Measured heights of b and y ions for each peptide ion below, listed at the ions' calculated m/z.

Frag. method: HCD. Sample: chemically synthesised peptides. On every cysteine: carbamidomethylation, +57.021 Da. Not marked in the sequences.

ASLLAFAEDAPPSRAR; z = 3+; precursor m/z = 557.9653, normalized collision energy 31
159.076 : 4% = b2
175.119 : 4% = y1
272.160 : 9% = b3
342.201 : 8% = y6++
377.720 : 42% = y7++
385.245 : 4% = b4
435.233 : 6% = y8++
456.282 : 2% = b5
499.754 : 7% = y9++
535.273 : 22% = y10++
586.342 : 2% = y5
608.807 : 54% = y11++
644.326 : 100% = y12++
683.395 : 4% = y6
700.868 : 54% = y13++
754.432 : 5% = y7
757.410 : 15% = y14++
800.926 : 5% = y15++
869.459 : 2% = y8

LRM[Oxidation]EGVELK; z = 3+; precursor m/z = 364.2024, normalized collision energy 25
147.113 : 59% = y1
195.123 : 3% = y3++
209.118 : 19% = b3++
244.658 : 7% = y4++
260.197 : 100% = y2
270.192 : 37% = b2
273.639 : 18% = b4++
302.150 : 52% = b5++
337.690 : 42% = y6++
389.239 : 66% = y3
417.228 : 29% = b3
488.308 : 58% = y4
489.258 : 86% = y8++
545.329 : 57% = y5
546.270 : 12% = b4
603.292 : 76% = b5
674.372 : 19% = y6
702.360 : 18% = b6
831.403 : 16% = b7

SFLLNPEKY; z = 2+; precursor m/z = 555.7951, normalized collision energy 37
182.081 : 34% = y1
235.108 : 100% = b2
310.176 : 54% = y2
348.192 : 34% = b3
439.219 : 7% = y3
461.276 : 3% = b4
536.271 : 81% = y4
650.314 : 25% = y5
763.398 : 17% = y6
876.483 : 23% = y7

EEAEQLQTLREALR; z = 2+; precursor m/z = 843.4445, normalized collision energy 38
175.119 : 100% = y1
259.092 : 46% = b2
288.203 : 8% = y2
330.130 : 23% = b3
359.240 : 38% = y3
459.172 : 15% = b4
488.283 : 23% = y4
493.791 : 4% = y8++
550.333 : 12% = y9++
587.231 : 8% = b5
614.362 : 46% = y10++
678.883 : 8% = y11++
700.315 : 8% = b6
714.402 : 62% = y12++
778.923 : 23% = y13++
858.516 : 8% = y7
986.574 : 4% = y8
1099.658 : 4% = y9
1198.606 : 4% = b10
1327.649 : 8% = b11
1398.686 : 8% = b12
1511.770 : 12% = b13